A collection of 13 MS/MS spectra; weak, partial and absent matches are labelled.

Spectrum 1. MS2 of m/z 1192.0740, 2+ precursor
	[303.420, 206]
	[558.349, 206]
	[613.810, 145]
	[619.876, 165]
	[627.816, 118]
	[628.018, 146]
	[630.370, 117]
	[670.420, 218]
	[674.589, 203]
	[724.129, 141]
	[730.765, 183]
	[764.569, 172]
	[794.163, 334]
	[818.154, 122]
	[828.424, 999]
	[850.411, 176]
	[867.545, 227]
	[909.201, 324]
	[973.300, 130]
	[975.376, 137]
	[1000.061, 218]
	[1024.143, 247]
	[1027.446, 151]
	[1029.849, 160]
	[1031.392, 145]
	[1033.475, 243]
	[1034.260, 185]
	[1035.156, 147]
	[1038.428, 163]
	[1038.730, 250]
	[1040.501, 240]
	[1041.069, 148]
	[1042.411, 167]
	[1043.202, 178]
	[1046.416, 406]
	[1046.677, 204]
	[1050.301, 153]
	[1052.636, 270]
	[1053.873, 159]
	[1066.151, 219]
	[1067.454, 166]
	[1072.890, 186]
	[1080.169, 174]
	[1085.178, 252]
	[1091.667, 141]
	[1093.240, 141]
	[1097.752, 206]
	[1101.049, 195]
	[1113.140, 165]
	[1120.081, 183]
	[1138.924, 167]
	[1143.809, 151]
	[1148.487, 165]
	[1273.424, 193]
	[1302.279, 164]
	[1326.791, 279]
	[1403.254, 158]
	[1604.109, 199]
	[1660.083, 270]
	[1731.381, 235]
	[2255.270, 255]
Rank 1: unassigned

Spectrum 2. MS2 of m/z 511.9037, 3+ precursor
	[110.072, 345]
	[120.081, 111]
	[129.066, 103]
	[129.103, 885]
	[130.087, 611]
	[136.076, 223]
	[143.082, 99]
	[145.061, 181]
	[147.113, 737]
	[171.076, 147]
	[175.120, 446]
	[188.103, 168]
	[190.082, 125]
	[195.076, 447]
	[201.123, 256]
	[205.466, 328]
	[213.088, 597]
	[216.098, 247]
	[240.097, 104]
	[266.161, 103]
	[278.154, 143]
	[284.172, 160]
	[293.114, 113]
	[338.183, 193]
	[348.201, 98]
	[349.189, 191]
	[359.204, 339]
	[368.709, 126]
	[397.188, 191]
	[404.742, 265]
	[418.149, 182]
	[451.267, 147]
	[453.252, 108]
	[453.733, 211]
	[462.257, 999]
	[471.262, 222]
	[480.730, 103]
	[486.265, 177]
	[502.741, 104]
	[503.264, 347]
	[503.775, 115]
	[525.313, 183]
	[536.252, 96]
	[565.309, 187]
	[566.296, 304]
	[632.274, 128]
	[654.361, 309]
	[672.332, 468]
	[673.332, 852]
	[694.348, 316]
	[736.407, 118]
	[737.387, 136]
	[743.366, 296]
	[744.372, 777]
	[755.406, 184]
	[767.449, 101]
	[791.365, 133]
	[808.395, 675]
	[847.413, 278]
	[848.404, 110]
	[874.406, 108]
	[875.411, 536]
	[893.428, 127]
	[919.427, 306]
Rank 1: no peptide assigned

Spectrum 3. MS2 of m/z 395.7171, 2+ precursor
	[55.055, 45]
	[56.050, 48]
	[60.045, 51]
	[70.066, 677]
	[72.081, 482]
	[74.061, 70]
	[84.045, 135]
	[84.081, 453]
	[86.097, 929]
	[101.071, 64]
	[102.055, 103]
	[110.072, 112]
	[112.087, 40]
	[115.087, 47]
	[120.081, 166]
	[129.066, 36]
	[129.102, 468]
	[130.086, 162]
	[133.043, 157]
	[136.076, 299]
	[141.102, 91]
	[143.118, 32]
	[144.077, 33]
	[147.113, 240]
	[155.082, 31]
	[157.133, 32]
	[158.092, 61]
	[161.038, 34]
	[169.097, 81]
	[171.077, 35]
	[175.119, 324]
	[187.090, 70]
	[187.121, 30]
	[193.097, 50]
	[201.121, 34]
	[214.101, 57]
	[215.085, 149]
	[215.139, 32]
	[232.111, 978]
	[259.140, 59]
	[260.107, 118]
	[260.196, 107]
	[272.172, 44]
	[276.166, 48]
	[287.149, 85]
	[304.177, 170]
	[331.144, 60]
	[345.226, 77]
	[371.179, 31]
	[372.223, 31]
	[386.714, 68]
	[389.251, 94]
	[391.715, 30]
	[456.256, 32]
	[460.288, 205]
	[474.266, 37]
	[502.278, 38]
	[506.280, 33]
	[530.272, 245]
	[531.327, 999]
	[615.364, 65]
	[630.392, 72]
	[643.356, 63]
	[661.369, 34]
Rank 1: C[+57.0215]VAALTR
Probability: 0.95
Chemical formula: C32H59N11O10S | Explained intensity: 49% | Residues the ladder does not order: none
Assignments: Imm-V (72.081), Imm-T (74.061), Imm-L/I (86.097), Imm-R-NH3 (112.087), a1+ (133.043), y1-NH3+ (158.092), y1+ (175.119), internal-LT (215.139), a2+ (232.111), y2-NH3+ (259.140), b2+ (260.107), y2+ (276.166), b3+ (331.144), y3-NH3+ (372.223), prec-H2O++ (386.714), y3+ (389.251), y4+ (460.288), y5+ (531.327), y6+ (630.392)

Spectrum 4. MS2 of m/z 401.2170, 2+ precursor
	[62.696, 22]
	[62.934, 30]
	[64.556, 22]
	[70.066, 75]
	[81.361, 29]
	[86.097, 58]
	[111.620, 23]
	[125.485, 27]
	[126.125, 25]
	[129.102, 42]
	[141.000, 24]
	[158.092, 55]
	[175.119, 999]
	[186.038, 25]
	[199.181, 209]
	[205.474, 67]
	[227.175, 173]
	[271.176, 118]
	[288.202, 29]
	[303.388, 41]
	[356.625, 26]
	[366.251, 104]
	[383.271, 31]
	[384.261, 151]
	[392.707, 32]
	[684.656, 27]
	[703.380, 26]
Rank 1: unidentified

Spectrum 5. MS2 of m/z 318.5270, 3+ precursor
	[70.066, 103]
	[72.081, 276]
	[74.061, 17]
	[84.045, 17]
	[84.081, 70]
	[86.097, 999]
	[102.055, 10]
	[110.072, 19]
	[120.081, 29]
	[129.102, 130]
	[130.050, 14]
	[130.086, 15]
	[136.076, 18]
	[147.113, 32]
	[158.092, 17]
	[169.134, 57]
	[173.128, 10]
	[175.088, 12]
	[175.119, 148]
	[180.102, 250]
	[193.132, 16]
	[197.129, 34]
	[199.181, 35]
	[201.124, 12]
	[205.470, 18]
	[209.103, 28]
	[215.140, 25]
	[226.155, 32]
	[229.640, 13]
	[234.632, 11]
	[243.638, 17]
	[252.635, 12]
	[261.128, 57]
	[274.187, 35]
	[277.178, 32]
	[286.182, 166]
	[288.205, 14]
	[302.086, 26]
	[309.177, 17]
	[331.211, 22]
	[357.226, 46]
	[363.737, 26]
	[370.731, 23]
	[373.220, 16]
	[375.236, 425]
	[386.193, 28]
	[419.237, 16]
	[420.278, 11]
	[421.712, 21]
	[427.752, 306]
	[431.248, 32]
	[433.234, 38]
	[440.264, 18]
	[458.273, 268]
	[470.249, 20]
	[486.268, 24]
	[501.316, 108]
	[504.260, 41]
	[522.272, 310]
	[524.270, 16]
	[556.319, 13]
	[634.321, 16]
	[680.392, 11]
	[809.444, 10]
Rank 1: unknown

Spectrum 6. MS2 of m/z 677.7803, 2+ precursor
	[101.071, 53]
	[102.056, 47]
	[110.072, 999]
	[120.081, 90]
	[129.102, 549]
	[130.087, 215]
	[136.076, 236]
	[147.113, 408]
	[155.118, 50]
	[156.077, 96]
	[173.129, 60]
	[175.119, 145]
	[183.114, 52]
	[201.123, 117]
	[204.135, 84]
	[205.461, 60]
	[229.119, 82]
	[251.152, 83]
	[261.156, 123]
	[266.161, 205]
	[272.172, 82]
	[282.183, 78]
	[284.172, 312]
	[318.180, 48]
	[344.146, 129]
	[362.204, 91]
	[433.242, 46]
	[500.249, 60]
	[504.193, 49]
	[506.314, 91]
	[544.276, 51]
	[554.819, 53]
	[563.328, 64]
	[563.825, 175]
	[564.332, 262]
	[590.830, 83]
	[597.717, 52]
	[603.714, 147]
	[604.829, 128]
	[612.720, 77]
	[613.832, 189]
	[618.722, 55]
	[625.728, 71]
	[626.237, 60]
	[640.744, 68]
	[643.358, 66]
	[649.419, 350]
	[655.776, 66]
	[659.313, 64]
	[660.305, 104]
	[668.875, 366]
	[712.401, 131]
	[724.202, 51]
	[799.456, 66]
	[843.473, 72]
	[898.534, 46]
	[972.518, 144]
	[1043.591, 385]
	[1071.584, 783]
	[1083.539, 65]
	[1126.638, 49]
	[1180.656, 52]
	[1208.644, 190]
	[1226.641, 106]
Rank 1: not identified

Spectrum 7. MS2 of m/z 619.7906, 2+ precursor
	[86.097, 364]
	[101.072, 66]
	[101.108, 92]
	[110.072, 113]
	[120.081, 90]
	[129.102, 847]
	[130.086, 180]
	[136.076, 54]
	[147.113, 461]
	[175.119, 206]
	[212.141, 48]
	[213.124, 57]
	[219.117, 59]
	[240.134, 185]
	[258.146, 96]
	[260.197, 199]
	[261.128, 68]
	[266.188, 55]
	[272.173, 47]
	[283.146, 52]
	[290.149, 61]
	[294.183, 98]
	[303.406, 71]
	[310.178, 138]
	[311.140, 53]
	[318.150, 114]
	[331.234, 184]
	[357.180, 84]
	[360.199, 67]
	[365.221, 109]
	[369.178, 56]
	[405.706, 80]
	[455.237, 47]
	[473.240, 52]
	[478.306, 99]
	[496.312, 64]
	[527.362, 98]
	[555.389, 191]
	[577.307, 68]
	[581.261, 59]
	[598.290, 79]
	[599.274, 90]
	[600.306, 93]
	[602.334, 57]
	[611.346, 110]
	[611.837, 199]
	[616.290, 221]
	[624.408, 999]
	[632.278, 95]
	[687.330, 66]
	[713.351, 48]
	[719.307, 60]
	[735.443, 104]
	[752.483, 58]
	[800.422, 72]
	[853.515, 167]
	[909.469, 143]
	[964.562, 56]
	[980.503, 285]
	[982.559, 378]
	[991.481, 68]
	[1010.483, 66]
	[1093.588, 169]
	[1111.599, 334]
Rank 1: unassigned

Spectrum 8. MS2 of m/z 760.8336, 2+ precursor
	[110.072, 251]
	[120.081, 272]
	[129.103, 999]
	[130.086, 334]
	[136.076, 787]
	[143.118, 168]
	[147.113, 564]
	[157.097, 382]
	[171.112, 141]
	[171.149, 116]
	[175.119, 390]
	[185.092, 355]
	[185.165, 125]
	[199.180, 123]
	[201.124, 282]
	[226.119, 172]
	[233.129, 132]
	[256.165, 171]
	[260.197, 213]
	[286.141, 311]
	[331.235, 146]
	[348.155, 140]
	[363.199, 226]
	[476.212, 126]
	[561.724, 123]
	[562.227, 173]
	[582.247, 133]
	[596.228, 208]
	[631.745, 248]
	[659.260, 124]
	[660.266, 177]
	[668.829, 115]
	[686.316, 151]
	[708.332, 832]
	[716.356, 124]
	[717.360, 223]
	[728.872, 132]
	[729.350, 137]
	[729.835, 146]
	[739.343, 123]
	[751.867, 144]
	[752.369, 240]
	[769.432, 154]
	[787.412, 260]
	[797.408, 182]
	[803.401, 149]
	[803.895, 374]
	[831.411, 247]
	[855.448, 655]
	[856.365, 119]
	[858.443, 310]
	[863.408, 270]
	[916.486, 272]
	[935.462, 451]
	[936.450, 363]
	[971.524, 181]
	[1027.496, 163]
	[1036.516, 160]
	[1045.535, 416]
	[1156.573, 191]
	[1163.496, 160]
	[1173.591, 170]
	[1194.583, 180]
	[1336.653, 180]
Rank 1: none found

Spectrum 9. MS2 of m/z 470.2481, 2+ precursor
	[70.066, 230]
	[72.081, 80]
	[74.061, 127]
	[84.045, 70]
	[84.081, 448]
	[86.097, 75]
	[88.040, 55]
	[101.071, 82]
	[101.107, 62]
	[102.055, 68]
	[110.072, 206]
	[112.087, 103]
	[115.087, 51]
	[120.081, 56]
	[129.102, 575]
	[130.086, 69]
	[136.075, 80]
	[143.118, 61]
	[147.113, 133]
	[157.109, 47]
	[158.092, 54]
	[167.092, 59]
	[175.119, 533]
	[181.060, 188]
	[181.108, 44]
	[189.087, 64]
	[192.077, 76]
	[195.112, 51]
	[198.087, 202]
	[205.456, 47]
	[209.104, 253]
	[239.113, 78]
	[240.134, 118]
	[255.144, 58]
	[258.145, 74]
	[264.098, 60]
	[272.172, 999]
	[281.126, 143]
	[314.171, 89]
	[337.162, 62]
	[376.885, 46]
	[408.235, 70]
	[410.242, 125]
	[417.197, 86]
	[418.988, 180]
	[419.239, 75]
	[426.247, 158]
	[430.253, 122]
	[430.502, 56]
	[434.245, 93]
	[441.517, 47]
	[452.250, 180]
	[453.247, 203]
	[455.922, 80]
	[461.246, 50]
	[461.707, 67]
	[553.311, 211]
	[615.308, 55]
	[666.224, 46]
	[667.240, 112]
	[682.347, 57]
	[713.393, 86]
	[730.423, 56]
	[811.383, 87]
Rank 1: KEEPPPSR
Probability: 0.75
Assignments: Imm-P (70.066), Imm-E-H2O (84.045), Imm-K-NH3 (84.081), a1+ (101.107), Imm-E (102.055), Imm-R-NH3 (112.087), y1-H2O+ (157.109), y1-NH3+ (158.092), y1+ (175.119), b2-H2O+ (240.134), b2+ (258.145), prec-H2O++ (461.246), y5+ (553.311), y6+ (682.347)

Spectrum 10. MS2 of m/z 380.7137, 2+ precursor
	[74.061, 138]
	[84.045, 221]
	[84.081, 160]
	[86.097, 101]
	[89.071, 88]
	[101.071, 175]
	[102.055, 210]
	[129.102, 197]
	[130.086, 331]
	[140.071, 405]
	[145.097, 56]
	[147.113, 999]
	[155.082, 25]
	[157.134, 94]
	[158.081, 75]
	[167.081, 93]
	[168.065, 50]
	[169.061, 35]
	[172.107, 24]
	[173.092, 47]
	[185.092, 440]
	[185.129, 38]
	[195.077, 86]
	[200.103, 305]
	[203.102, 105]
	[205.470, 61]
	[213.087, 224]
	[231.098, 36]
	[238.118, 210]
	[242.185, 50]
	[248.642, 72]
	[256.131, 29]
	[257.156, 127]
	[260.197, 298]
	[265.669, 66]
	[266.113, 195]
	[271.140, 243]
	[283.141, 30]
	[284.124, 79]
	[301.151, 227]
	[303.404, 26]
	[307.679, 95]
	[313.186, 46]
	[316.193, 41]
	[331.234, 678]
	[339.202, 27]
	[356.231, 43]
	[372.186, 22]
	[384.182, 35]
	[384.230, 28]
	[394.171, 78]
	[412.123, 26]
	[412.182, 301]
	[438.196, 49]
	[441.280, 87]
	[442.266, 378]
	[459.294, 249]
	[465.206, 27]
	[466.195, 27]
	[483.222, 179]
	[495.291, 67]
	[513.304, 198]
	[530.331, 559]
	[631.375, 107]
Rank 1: ETAQAIK
Probability: 0.95
Chemical formula: C32H57N9O12 | Explained intensity: 77% | Residues the ladder does not order: none
Assignments: Imm-T (74.061), Imm-E-H2O (84.045), Imm-K-NH3 (84.081), Imm-L/I (86.097), Imm-Q (101.071), a1+ (102.055), y1-H2O+ (129.102), y1-NH3+ (130.086), internal-TA-CO (145.097), y1+ (147.113), internal-TA-H2O (155.082), internal-AI-CO (157.134), internal-AQ-CO (172.107), internal-TA (173.092), internal-AI (185.129), internal-AQ (200.103), a2+ (203.102), b2-H2O+ (213.087), b2+ (231.098), y2-H2O+ (242.185), y5-NH3++ (257.156), y2+ (260.197), y5++ (265.669), internal-AQA (271.140), internal-TAQ-H2O (283.141), b3-H2O+ (284.124), internal-TAQ (301.151), y6-NH3++ (307.679), internal-QAI (313.186), y6++ (316.193), y3+ (331.234), internal-TAQA (372.186), b4-H2O+ (412.182), y4-H2O+ (441.280), y4-NH3+ (442.266), y4+ (459.294), b5-H2O+ (483.222), y5-NH3+ (513.304), y5+ (530.331), y6+ (631.375)

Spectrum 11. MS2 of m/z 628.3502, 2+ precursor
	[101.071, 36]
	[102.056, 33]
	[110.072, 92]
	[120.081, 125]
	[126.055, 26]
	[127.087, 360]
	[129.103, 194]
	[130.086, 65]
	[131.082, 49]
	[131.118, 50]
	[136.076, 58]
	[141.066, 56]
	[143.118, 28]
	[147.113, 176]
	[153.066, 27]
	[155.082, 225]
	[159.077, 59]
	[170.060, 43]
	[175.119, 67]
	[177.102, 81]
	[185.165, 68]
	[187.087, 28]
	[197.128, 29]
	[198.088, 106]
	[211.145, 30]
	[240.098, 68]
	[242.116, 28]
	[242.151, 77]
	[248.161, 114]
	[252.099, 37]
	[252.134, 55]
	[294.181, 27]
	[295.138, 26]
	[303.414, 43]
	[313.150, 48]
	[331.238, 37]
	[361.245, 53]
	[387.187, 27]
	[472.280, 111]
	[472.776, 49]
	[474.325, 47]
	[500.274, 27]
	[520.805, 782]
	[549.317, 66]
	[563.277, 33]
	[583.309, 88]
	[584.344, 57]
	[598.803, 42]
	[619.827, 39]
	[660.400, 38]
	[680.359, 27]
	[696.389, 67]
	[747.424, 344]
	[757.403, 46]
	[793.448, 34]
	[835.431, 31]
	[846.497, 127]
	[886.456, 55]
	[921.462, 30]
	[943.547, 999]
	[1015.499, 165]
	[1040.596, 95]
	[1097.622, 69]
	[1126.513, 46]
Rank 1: unidentified

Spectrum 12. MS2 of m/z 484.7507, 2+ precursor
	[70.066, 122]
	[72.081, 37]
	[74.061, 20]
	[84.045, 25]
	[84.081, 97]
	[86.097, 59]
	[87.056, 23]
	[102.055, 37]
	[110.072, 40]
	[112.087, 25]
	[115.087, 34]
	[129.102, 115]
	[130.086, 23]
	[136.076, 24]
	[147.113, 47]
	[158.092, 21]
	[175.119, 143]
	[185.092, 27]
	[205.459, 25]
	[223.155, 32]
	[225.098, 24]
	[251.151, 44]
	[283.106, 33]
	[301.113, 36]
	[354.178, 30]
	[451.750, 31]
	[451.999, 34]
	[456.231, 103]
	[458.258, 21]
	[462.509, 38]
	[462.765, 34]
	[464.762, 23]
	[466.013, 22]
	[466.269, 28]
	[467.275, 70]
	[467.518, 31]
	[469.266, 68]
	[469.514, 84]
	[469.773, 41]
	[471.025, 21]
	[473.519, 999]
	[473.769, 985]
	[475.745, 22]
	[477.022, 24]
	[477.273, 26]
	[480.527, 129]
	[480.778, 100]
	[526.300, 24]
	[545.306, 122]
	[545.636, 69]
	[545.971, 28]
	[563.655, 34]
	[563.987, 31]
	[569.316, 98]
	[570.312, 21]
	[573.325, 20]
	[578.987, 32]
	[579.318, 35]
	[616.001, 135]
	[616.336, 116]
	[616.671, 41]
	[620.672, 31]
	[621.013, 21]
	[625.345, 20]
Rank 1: EGNVLGHSR
Probability: 0.65
Assignments: Imm-V (72.081), Imm-E-H2O (84.045), Imm-L/I (86.097), Imm-N (87.056), a1+ (102.055), Imm-H (110.072), Imm-R-NH3 (112.087), y1-NH3+ (158.092), y1+ (175.119), b3-H2O+ (283.106), b3+ (301.113), b7++ (354.178), y4+ (456.231), prec-H2O++ (475.745), y5+ (569.316)

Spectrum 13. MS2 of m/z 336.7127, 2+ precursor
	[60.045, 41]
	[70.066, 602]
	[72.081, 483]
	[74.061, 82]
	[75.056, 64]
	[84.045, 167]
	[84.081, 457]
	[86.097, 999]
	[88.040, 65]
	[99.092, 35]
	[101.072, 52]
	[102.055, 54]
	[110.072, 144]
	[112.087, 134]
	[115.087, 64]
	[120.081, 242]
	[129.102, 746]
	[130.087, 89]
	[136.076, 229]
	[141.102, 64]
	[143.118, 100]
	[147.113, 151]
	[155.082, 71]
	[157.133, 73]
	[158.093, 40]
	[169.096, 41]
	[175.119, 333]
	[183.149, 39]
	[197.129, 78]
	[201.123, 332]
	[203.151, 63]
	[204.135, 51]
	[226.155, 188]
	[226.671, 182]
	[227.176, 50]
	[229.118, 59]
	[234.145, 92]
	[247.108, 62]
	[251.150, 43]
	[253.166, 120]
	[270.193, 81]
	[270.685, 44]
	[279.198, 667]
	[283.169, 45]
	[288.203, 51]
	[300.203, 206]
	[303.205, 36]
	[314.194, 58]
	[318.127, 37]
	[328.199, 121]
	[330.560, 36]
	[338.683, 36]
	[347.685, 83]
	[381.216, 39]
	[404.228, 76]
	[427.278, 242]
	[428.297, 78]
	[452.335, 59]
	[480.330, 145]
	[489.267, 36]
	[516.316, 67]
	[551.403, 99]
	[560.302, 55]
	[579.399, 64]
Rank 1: KGAAGLR
Probability: 0.40
Assignments: Imm-K-NH3 (84.081), Imm-L/I (86.097), Imm-R-NH3 (112.087), y1-NH3+ (158.093), b2-NH3+ (169.096), y1+ (175.119), y2-H2O+ (270.193), y2+ (288.203), a4+ (300.203), b4+ (328.199)

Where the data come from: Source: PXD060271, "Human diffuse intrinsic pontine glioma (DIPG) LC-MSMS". The specimen is from Homo sapiens. The digestion used trypsin. The instrument was Q Exactive HF, and the fragmentation method was HCD.